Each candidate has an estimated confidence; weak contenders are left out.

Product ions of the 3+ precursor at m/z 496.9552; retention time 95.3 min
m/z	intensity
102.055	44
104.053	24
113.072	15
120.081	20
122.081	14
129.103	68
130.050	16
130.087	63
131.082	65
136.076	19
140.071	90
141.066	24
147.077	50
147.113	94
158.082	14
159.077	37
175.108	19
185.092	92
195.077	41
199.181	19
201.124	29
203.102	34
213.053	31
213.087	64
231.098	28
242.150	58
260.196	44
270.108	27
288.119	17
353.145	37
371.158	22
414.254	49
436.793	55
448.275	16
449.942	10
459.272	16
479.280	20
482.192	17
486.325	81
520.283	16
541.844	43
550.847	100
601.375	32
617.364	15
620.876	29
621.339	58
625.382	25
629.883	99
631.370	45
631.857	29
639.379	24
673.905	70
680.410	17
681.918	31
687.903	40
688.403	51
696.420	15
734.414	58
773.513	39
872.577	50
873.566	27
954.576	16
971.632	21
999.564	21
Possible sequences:
* ETGTEVVMRILLK, probability 99%
Molecular formula: C65H117N17O20S | Precursor error: +3.8 ppm | Share of listed intensity explained: 49% | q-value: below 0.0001 | Organism: Mus musculus | Order not shown by the fragments: M8-L11
Annotated peaks: 102.06 a1, 104.05 M immonium, 129.10 y1-H2O, 130.09 y1-NH3, 131.08 int TG-CO, 141.07 int TG-H2O, 147.11 y1, 159.08 int TG, 203.10 a2, 213.09 b2-H2O, 231.10 b2, 260.20 y2, 270.11 b3-H2O, 288.12 b3, 371.16 b4-H2O, 436.79 y7(2+), 486.33 y8(2+), 541.84 y9-H2O(2+), 550.85 y9(2+), 601.38 y10(2+), 620.88 y11-H2O(2+), 629.88 y11(2+), 680.41 y12(2+), 773.51 y6, 872.58 y7

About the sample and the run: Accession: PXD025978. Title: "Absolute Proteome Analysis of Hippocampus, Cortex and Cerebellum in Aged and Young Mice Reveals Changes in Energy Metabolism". The sample analysed here came from Mus musculus. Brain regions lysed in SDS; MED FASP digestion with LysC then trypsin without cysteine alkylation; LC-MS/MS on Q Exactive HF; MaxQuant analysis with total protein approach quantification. For digestion, trypsin was used. The measurements used Q Exactive HF as the mass spectrometer and HCD for fragmentation.